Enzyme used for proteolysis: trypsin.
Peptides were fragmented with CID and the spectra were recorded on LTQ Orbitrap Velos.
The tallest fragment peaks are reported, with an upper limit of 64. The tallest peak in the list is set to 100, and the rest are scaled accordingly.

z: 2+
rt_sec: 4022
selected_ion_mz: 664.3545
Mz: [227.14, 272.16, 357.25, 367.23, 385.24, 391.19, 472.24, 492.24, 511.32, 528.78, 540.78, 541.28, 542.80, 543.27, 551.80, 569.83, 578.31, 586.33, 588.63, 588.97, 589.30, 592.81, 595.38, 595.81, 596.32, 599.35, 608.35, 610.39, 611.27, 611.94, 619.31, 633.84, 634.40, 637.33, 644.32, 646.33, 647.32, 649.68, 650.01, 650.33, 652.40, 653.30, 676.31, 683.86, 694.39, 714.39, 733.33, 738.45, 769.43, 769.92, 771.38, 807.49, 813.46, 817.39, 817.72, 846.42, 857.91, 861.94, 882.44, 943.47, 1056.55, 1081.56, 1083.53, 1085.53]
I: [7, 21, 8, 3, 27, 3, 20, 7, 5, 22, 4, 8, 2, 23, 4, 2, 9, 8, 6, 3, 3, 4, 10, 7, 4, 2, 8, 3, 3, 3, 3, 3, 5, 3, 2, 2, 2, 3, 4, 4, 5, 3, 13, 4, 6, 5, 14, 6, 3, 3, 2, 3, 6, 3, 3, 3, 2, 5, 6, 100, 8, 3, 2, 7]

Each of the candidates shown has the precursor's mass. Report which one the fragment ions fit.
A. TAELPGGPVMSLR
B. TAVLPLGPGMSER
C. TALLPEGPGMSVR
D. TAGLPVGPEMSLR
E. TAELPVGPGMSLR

Option: B; peptide: TAVLPLGPGMSER.

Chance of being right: 99%
Peak labels:
m/z 272.16: b3
m/z 357.25: a4
m/z 367.23: b4-H2O
m/z 385.24: b4
m/z 391.19: y3
m/z 472.24: y9++
m/z 528.78: y10++
m/z 578.31: y11++
m/z 595.38: b6
m/z 634.40: b7-H2O
m/z 652.40: b7
m/z 676.31: y6
m/z 733.33: y7
m/z 846.42: y8
m/z 943.47: y9
m/z 1056.55: y10